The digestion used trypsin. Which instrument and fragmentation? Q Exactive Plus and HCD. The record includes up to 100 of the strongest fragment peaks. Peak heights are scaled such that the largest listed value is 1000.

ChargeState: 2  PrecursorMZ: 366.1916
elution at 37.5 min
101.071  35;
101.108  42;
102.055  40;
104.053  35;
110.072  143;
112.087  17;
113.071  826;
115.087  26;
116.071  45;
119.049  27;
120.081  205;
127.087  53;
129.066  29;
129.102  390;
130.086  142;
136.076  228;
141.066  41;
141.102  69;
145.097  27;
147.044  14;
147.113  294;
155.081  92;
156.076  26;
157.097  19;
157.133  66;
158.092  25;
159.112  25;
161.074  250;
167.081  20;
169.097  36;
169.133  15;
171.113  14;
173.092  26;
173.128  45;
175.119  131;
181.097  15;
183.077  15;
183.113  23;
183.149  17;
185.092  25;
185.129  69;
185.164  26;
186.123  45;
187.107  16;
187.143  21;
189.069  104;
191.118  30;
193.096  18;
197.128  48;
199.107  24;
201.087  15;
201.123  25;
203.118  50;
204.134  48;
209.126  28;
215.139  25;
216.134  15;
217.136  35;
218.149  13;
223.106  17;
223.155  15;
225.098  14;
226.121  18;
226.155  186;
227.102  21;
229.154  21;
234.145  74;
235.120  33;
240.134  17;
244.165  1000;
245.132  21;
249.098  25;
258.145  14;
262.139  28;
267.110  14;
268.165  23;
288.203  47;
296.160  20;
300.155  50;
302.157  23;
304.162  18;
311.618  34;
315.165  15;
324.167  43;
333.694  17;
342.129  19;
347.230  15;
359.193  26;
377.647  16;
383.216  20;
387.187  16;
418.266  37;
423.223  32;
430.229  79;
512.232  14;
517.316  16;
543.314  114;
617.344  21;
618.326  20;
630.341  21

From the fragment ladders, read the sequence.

Precursor neutral mass is 730.369 Da (m/z 366.1916, charge state 2+).

y series read C-terminus first; origin at water plus a proton (19.018):
y1 147.113: +128.095 = K
y2 244.165: +97.052 = P
y3 359.193: +115.028 = D
y4 430.229: +71.036 = A
y5 543.314: +113.085 = L/I
Beyond the last y ion, up to the whole peptide (MH+): 188.06 = a gap that fits G + M, or S + T (order open)

Putting the steps together: [188.06 Da]LADPK. This is not a full sequence. I and L are not distinguished.

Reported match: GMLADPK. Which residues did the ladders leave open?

188.06 = GM (calculated 188.062)
The whole peptide comes to 730.368 Da, against 730.369 measured.

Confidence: very high
Explained peaks: 101.108 [imm. K], 104.053 [imm. M], 129.102 [y1-H2O], 130.086 [y1-NH3], 147.113 [y1], 161.074 [a2], 189.069 [b2], 226.155 [y2-H2O], 244.165 [y2], 300.155 [internal-LAD], 359.193 [y3], 430.229 [y4], 543.314 [y5]